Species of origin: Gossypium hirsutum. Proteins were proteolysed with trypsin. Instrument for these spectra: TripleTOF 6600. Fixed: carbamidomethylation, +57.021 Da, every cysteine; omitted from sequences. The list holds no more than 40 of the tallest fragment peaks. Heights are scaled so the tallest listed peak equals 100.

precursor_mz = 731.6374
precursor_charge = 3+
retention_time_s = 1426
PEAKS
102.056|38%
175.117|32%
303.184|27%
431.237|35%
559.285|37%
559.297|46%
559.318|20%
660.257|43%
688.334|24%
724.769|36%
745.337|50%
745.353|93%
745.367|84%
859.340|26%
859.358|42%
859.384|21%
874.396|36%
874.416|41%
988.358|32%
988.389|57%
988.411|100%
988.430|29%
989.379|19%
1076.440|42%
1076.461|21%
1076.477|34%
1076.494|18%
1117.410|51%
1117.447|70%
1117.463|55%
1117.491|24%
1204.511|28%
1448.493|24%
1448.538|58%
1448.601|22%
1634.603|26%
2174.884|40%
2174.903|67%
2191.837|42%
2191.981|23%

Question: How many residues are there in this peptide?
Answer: 17 amino acid residues.

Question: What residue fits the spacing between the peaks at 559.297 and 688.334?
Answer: The observed gap, 129.037, agrees with the residue mass of glutamate (E), 129.043.

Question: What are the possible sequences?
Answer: WREEEEEESDEGEQQQR
Probability correct: 99%

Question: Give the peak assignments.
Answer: 102.06 [imm E], 175.12 [y1], 431.24 [y3], 559.30 [y4], 660.26 [b10^2+], 688.33 [y5], 724.77 [b11^2+], 745.35 [y6], 859.36 [b6], 874.40 [y7], 988.41 [b7], 1076.46 [y9], 1117.45 [b8], 1448.54 [b11], 1634.60 [b13]

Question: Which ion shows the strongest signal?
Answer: That peak, m/z 988.411, is b7: the first 7 residues (WREEEEE), charge 1+.

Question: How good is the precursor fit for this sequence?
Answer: We calculate m/z 731.6369, so the error is +0.6 ppm.

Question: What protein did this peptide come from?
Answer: Vicilin GC72-A (P09799), residues 163 to 179; it is shared, with other genes numbering 4.